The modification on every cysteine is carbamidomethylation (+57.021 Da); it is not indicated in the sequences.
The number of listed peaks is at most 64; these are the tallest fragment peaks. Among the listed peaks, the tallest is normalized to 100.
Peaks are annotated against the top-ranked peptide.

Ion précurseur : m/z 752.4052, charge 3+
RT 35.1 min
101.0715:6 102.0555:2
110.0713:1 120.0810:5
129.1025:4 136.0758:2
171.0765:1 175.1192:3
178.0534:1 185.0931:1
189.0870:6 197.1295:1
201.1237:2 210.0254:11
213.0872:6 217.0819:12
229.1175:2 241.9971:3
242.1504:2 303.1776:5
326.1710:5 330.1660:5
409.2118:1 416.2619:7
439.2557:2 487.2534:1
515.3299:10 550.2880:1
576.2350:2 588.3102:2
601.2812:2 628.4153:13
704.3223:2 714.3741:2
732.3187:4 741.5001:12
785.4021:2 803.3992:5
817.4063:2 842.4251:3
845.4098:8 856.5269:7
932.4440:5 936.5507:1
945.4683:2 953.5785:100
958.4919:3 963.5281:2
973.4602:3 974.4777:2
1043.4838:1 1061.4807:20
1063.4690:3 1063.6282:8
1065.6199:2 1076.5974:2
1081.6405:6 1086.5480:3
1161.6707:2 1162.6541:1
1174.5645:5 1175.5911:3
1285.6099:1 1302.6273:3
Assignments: Q immonium 101.0715; E immonium 102.0555; y1 175.1192; PD-28 internal 185.0931; a2 189.0870; VE-28 internal 201.1237; PD internal 213.0872; b2 217.0819; VE internal 229.1175; IQ internal 242.1504; y3 303.1776; PDI internal 326.1710; b3 330.1660; y4 416.2619; PDIL internal 439.2557; y5 515.3299; b5 576.2350; y6 628.4153; b6 704.3223; y7 741.5001; b7 803.3992; y8 856.5269; b8 932.4440; y9-17 936.5507; y9 953.5785; y17(2+) 963.5281; b9 1061.4807; y10-18 1063.6282; y10 1081.6405; b10 1174.5645; b11-17 1285.6099; b11 1302.6273
Candidate: SEIMDKVEEIQPDILVLGAR (very high)
PTMs: none
Calculated mass: 2254.1879 Da
Precursor error: +2.6 ppm
Explained intensity: 76%
Cleavages seen: 16 of 19
Protein: Universal stress protein (UspA) (ACA1_096590, L8GJ01)
Stretches of unproven order: S1-E2, M4-D5, G18-A19

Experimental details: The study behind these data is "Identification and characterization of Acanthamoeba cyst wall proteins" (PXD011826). Sample from Acanthamoeba castellanii str. Neff. Proteolysis was carried out with trypsin.